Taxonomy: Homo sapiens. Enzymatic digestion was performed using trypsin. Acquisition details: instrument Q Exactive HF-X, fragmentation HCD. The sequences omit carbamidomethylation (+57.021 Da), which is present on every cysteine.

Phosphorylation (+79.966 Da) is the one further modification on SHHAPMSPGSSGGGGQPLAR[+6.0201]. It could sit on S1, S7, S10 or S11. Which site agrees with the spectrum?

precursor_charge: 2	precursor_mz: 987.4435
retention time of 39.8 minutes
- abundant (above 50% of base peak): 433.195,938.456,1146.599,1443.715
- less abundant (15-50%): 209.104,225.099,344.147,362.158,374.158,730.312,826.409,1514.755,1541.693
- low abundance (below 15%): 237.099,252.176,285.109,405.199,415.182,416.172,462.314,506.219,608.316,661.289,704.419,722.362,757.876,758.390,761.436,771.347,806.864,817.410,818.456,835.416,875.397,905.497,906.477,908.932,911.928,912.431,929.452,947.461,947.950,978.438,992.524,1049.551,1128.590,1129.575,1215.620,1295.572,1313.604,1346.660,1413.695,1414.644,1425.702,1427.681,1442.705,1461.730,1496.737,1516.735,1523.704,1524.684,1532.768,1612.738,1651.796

The fragment evidence, y11 at 992.524, y12 at 1049.551 and y13 at 1146.599, agrees with S7 but not with S10. Looking at y10 at 905.497, y11 at 992.524 and y13 at 1146.599, the match is with S7, not with S11. It is S7, and not S1, that fits b3 at 362.158, b4 at 433.195 and y16 at 1541.693. The site is S7: SHHAPMS[+79.9663]PGSSGGGGQPLAR[+6.0201].

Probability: 0.99
Labelled peaks:
252.18 y2 +AR[+6.0201]
462.31 y4 +PL
704.42 y7 +GGQ
761.44 y8 +G
818.46 y9 +G
905.50 y10 +S
992.52 y11 +S
1049.55 y12 +G
1146.60 y13 +P
1313.60 y14 +S[+79.9663]
1541.69 y16 +PM
771.35 y16++
1612.74 y17 +A
806.86 y17++
875.40 y18++ +H
225.10 b2 +SH
362.16 b3 +H
433.20 b4 +A
661.29 b6 +PM
1128.59 y13-H2O
1129.58 y13-NH3
1215.62 y14-H3PO4
1295.57 y14-H2O
608.32 y14-H3PO4++
1346.66 y15-H3PO4
1443.72 y16-H3PO4
1524.68 y16-NH3
722.36 y16-H3PO4++
1514.76 y17-H3PO4
757.88 y17-H3PO4++
1651.80 y18-H3PO4
826.41 y18-H3PO4++
344.15 b3-H2O
415.18 b4-H2O
730.31 b7-H3PO4
405.20 a4
938.46 precursor-H3PO4++
978.44 precursor-H2O++
209.10 internal HA